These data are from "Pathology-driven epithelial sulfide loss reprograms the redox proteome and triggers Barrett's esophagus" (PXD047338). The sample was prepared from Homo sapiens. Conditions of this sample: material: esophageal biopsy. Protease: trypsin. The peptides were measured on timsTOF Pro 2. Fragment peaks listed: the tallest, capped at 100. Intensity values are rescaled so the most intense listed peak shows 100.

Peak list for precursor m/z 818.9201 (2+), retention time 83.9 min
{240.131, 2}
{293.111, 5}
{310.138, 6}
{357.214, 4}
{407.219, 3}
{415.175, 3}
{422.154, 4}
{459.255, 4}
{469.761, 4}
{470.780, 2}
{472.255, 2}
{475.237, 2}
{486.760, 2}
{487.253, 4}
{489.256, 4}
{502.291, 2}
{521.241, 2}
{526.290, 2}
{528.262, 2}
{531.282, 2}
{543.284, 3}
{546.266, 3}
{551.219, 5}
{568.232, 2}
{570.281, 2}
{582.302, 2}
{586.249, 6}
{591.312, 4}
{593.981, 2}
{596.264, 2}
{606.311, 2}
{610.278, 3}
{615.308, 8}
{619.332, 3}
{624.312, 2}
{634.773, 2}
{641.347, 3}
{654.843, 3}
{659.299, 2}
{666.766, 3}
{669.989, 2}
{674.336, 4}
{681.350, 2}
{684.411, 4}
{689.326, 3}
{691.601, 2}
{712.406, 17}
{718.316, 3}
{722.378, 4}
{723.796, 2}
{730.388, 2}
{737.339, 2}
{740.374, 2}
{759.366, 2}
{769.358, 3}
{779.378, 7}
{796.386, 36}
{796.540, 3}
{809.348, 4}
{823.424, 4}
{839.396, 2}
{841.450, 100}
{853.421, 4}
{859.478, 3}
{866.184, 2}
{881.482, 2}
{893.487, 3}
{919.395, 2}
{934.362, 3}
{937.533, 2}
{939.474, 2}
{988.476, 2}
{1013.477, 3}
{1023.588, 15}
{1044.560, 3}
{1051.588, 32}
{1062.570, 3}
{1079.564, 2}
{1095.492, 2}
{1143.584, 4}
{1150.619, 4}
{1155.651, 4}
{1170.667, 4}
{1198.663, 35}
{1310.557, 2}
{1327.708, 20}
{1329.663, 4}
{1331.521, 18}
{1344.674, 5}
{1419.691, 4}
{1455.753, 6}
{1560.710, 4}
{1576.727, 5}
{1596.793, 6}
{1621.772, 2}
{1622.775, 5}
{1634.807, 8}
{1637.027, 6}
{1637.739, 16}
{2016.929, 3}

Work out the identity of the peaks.
y2-NH3 293.111; y2 310.138; y3-NH3 422.154; b8(2+) 469.761; internal-EPLF 487.253; b9(2+) 526.290; y4-H2O 568.232; b5-NH3 582.302; y4 586.249; b10-NH3(2+) 591.312; internal-PLFEQ 615.308; a6 684.411; b6 712.406; y6 796.386; b7 841.450; a9 1023.588; b9 1051.588; a10 1170.667; b10 1198.663; b11 1327.708; y11-NH3 1419.691; b12 1455.753

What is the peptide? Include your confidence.
1. TVRQNLEPLFEQY (99%)